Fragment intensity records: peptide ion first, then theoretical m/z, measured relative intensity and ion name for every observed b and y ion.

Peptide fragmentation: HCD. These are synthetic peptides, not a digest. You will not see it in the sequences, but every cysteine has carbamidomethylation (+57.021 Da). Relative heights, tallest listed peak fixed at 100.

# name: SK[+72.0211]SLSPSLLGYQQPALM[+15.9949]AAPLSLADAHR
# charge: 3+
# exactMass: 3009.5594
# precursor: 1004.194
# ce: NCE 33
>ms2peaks
175.1190/16 = y1
288.1554/53 = b2
312.1779/5 = y2
375.1874/42 = b3
383.2150/29 = y3
385.2012/4 = y7 2+
488.2715/4 = b4
490.2696/5 = y9 2+
498.2419/10 = y4
525.7881/3 = y10 2+
569.2791/11 = y5
575.3035/6 = b5
682.3631/6 = y6
759.3883/8 = b7
769.3951/18 = y7
775.4114/8 = y15 2+
872.4724/2 = b8
882.4792/4 = y8
979.5320/100 = y9
1050.5691/23 = y10
1121.5930/28 = b21 2+
1121.6062/28 = y11
1126.5964/2 = y21 2+
1205.6412/11 = b11
1218.6388/8 = y23 2+
1221.6511/2 = b23 2+
1262.1549/4 = y24 2+
1268.6416/12 = y12
1318.6969/4 = y25 2+
1333.6998/6 = b12
1381.7256/5 = y13
1452.7628/2 = y14
1461.7584/4 = b13
1549.8156/24 = y15
1677.8741/4 = y16
1742.9324/3 = b16
1805.9327/2 = y17

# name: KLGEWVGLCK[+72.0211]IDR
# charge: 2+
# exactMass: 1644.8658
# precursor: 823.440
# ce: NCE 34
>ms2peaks
175.1190/100 = y1
403.2299/33 = y3
428.2504/7 = b4
1404.6940/13 = y11

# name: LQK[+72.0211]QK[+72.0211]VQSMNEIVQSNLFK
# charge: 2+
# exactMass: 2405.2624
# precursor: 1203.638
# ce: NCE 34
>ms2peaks
147.1128/38 = y1
242.1499/33 = b2
294.1812/34 = y2
442.2660/100 = b3
570.3246/30 = b4
608.3402/64 = y5
736.3988/65 = y6
770.4407/32 = b5
835.4672/66 = y7
1191.6368/33 = y10
1322.6772/30 = y11
1409.7094/66 = y12
1537.7679/29 = y13

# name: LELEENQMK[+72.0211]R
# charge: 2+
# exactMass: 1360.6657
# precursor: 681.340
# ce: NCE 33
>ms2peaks
175.1190/29 = y1
243.1339/100 = b2
356.2180/9 = b3
374.6922/1 = y5 2+
375.2350/15 = y2
506.2755/21 = y3
560.2768/4 = y8 2+
634.3341/14 = y4
748.3770/42 = y5
877.4196/67 = y6
1006.4622/73 = y7
1119.5463/81 = y8
1248.5889/12 = y9

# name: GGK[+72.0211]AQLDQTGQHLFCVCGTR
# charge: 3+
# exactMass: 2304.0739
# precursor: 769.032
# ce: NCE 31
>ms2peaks
115.0502/5 = b2
175.1190/50 = y1
276.1666/7 = y2
296.6472/2 = y5 2+
315.1663/100 = b3
333.1881/6 = y3
386.2034/17 = b4
486.2433/2 = b9 2+
493.2188/33 = y4
514.2620/11 = b5
627.3461/5 = b6
647.3127/1 = b12 2+
742.3730/1 = b7
777.3890/1 = b14 2+
839.8749/9 = y14 2+
896.4169/2 = y15 2+
899.3862/2 = y7
971.4792/3 = b9
1124.5336/2 = y19 2+
1277.5878/1 = y10
1293.6182/1 = b12
1435.6569/1 = y12
1563.7155/1 = y13
1678.7424/1 = y14

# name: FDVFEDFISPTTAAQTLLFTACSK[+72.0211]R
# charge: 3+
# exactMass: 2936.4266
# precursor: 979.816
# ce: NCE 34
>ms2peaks
175.1190/57 = y1
263.1026/29 = b2
311.6525/12 = y4 2+
362.1711/26 = b3
375.2350/11 = y2
397.6949/100 = y6 2+
462.2671/20 = y3
509.2395/11 = b4
638.2820/7 = b5
753.3090/14 = b6
794.3825/23 = y6
900.3774/10 = b7
1013.4615/19 = b8